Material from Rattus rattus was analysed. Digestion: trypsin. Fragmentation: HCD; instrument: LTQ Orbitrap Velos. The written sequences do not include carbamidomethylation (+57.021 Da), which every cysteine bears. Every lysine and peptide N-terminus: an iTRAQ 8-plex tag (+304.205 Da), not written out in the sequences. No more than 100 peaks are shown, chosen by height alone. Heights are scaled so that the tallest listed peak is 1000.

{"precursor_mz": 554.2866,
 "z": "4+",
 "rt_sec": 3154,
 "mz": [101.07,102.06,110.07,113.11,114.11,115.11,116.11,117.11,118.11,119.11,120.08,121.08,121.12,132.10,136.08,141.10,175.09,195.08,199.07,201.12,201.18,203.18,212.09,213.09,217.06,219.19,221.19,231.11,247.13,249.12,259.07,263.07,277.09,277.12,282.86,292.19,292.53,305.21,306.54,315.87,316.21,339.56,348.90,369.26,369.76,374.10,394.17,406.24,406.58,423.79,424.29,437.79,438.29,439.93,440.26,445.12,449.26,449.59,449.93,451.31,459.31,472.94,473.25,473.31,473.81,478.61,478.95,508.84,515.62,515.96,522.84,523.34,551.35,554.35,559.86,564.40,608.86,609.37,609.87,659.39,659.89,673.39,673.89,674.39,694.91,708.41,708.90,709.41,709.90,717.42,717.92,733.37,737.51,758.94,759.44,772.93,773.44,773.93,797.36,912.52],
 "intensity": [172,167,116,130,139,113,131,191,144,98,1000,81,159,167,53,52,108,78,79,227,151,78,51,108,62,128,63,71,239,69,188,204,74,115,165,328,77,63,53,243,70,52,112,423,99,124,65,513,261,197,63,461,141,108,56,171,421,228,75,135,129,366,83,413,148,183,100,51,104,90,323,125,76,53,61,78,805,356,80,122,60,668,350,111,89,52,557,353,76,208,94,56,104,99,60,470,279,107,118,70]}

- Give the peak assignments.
  101.07 = Imm-Q, 102.06 = Imm-E, 110.07 = Imm-H, 113.11 = reporter ion, 114.11 = reporter ion, 115.11 = reporter ion, 116.11 = reporter ion, 117.11 = reporter ion, 118.11 = reporter ion, 119.11 = reporter ion, 121.12 = reporter ion, 132.10 = y1, 247.13 = y2, 249.12 = internal FE-28, 259.07 = internal EM(+15.99)-18, 263.07 = internal M(+15.99)D, 277.09 = internal EM(+15.99), 277.12 = internal FE, 292.19 = b2(3+), 292.53 = b2(3+)+i, 305.21 = intact tag, 315.87 = b3(3+), 316.21 = b3(3+)+i, 348.90 = b4(3+), 369.26 = b1(2+), 369.76 = b1(2+)+i, 394.17 = y3, 406.24 = b6(3+), 406.58 = b6(3+)+i, 437.79 = b2(2+), 438.29 = b2(2+)+i, 449.26 = b7(3+), 449.59 = b7(3+)+i, 449.93 = b7(3+)+2i, 472.94 = b8(3+), 473.31 = b3(2+), 473.81 = b3(2+)+i, 515.62 = b9(3+), 515.96 = b9(3+)+i, 522.84 = b4(2+), 523.34 = b4(2+)+i, 551.35 = b5(2+), 608.86 = b6(2+), 609.37 = b6(2+)+i, 609.87 = b6(2+)+2i, 673.39 = b7(2+), 673.89 = b7(2+)+i, 674.39 = b7(2+)+2i, 708.90 = b8(2+), 709.41 = b8(2+)+i, 709.90 = b8(2+)+2i, 737.51 = b1, 772.93 = b9(2+), 773.44 = b9(2+)+i, 773.93 = b9(2+)+2i

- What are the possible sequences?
  KHAVGDEAQFEM(+15.99)DI (confidence 99%)